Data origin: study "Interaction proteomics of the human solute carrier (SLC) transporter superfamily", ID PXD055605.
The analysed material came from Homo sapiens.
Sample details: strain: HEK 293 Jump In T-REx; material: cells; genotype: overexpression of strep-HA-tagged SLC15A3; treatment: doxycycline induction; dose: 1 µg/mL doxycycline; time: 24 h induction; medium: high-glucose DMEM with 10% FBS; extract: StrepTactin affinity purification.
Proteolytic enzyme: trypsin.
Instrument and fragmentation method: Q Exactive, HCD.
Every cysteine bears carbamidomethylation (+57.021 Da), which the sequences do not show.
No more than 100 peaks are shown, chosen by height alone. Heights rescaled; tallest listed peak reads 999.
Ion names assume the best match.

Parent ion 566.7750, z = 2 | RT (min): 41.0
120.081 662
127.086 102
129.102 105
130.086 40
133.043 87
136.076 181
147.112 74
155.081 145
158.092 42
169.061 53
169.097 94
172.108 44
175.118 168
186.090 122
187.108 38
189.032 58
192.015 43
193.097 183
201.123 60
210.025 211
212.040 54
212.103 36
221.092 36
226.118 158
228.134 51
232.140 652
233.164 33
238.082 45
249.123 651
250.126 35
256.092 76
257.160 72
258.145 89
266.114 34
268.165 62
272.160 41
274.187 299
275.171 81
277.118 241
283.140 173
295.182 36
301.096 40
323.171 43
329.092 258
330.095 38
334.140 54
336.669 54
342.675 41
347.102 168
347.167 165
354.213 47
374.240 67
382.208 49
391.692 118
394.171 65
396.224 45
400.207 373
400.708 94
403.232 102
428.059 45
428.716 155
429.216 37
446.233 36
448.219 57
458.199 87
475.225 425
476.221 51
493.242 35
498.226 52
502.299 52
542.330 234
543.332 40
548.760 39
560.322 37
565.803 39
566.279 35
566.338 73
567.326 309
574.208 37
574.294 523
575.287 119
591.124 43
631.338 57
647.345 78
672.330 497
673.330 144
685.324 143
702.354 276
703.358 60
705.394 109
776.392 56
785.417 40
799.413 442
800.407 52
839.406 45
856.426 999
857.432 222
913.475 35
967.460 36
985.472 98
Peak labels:
y1 +R 175.118
y2 +G 232.140
y3 +D 347.167
y4 +Q 475.225
y5 +V 574.294
y6 +Q 702.354
y7 +P 799.413
y7++ 400.207
y8 +G 856.426
y8++ 428.716
y9 +E 985.472
y9++ 493.242
b2 +FE 277.118
b3 +G 334.140
y1-NH3 158.092
y4-NH3 458.199
y6-NH3 685.324
y6-H2O++ 342.675
y7-NH3++ 391.692
y8-NH3 839.406
y9-H2O 967.460
a2 249.123
internal-GP-CO 127.086
internal-GP 155.081
internal-PQ 226.118
internal-QV 228.134
internal-GPQ 283.140
internal-GPQV 382.208
immonium F 120.081
a2 13C 250.126
y7++ 13C 400.708
y8++ 13C 429.216
y6 13C 703.358
y8 13C 857.432
Best hit: FEGPQVQDGR
How sure: 99%
Not ruled out: none
PTMs: none | Chemical formula: C48H73N15O17 | Calculated monoisotopic mass: 1131.5309 Da | Mass error: +4.0 ppm | Cleavages seen: 9 of 9 | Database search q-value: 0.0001 | Organism: Homo sapiens | Measured neutral mass: 1131.535 Da